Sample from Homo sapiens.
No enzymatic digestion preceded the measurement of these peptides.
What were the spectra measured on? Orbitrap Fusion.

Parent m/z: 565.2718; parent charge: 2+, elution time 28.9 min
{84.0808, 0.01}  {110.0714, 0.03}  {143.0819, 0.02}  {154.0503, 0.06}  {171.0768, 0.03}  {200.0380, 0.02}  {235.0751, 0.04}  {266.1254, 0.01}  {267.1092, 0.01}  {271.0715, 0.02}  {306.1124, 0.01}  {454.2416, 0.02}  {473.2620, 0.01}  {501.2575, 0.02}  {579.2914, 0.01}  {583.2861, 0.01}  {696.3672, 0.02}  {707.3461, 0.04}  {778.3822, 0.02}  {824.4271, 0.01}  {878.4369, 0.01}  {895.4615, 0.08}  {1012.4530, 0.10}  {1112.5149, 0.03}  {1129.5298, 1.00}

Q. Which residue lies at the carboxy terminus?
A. Valine (V)

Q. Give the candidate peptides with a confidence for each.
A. SM[Oxidation]AQLEHQAV
Match probability: 0.99
Other candidates: none

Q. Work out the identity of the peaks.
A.
m/z 110.0714: imm H
m/z 171.0768: b2-CH4SO
m/z 235.0751: b2
m/z 306.1124: b3
m/z 454.2416: y4
m/z 583.2861: y5
m/z 696.3672: y6
m/z 824.4271: y7
m/z 878.4369: y8-NH3
m/z 895.4615: y8
m/z 1012.4530: b9
m/z 1129.5298: p

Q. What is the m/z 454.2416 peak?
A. m/z: 454.2416 | Ion: y4 | Description: the last 4 residues (HQAV), charge 1+

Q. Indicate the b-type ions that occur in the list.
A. b2, b3 and b9.

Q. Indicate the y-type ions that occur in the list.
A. y4, y5, y6, y7 and y8.

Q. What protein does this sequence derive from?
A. Pre-mRNA-splicing factor SPF27 (BCAS2, O75934), residues 110 to 119.